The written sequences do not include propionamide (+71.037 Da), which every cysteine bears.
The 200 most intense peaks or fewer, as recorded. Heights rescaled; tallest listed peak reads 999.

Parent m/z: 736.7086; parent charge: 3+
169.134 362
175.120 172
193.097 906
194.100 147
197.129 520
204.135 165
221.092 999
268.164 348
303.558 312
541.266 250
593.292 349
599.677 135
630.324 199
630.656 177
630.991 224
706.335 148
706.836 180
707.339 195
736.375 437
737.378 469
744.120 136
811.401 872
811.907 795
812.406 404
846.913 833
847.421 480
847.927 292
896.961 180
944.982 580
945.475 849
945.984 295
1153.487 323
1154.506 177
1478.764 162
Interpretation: GYVPVAPICTDKINAADYAR, 90%
PTMs: only the fixed ones | Molecular formula: C98H154N26O30S | Monoisotopic mass: 2207.1045 Da | Error: -0.2 ppm | Bond coverage: 6 of 19 | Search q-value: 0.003 | Species: Bos taurus | Precursor neutral mass: 2207.104 Da | Stretches of unproven order: G1-Y2, P4-V5, P7-I8, C9-A19
Matched peaks: y1 +R 175.120, y12++ 706.335, y14++ +PI 811.401, y15++ +A 846.913, y17++ +PV 944.982, y17+++ 630.324, b2 +GY 221.092, a2 193.097, int VP-CO 169.134, int VP 197.129, int PVA 268.164, a2 iso1 194.100, y17+++ iso1 630.656, y17+++ iso2 630.991, y12++ iso1 706.836, y12++ iso2 707.339, y14++ iso1 811.907, y14++ iso2 812.406, y15++ iso1 847.421, y15++ iso2 847.927, y17++ iso1 945.475, y17++ iso2 945.984

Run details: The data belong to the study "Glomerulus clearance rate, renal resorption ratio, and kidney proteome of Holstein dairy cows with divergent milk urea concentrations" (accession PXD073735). Organism of origin: Bos taurus. Recorded for this sample: strain: German Holstein; material: kidney cortex and medulla; medium: total mixed ration, 15% crude protein. The digesting enzyme was trypsin. MS used: Q Exactive HF.